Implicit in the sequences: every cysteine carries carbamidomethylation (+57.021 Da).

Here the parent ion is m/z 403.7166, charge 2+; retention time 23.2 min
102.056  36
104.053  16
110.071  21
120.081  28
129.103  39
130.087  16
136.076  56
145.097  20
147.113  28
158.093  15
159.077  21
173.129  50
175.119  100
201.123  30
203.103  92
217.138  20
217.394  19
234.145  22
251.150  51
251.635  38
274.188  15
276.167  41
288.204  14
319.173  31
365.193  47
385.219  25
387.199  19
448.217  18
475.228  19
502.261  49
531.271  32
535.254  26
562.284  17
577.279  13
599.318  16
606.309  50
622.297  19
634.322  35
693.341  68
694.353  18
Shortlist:
1. LSSADVSK (98%)
PTMs: none
Share of listed intensity explained: 23%
Backbone bonds with an ion: 4 of 7
From protein: Syntaxin-binding protein 5-like (STXBP5L, Q9Y2K9)
Protein positions: 770-777
Neutral mass: 805.419 Da
Fragment annotation: 129.10 y(1)-H2O, 130.09 y(1)-NH3, 147.11 y(1), 173.13 a(2), 201.12 b(2), 234.15 y(2), 606.31 y(6), 693.34 y(7)

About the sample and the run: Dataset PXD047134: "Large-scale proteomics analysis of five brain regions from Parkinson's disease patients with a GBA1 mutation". The sample under study is from Homo sapiens. Conditions of this sample: material: brain tissue; clinical group: idiopathic Parkinson's disease. Proteolysis: trypsin. These are HCD spectra acquired on Q Exactive HF.